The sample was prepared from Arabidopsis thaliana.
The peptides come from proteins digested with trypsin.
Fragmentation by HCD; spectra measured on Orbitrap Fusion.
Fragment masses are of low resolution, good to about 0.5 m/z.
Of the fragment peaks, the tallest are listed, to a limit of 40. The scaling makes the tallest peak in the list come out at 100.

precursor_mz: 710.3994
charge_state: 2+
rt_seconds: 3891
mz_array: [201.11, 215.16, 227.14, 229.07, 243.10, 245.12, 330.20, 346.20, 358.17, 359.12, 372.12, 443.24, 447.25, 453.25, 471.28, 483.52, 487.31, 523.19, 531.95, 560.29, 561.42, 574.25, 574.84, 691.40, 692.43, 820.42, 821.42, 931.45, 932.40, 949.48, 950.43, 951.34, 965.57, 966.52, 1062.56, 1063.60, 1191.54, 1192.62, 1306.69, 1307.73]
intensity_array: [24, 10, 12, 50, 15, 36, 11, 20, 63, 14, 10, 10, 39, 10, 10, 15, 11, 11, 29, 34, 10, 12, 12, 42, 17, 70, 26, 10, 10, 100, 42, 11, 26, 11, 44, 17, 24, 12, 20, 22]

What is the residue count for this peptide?
A total of 12 residues.

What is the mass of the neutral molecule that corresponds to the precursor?
It is 1418.784 Da, since (m/z − 1.00728) × 2 gives that value.

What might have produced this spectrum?
1. LLEM(ox)GYKNPILL [good, 85%]

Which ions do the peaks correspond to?
y3 358.17; b9 1062.56; y2 245.12; b5 560.29; b9^2 531.95; b8 965.57; y11 1306.69; b9 isotope 1063.60; b8^2 483.52; y3 isotope 359.12; b2 227.14; b8 isotope 966.52; b5 isotope 561.42

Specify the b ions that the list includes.
b2, b5, b8 and b9.

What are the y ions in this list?
y2, y3 and y11.

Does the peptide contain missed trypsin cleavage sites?
Count: 1. Location: after K7.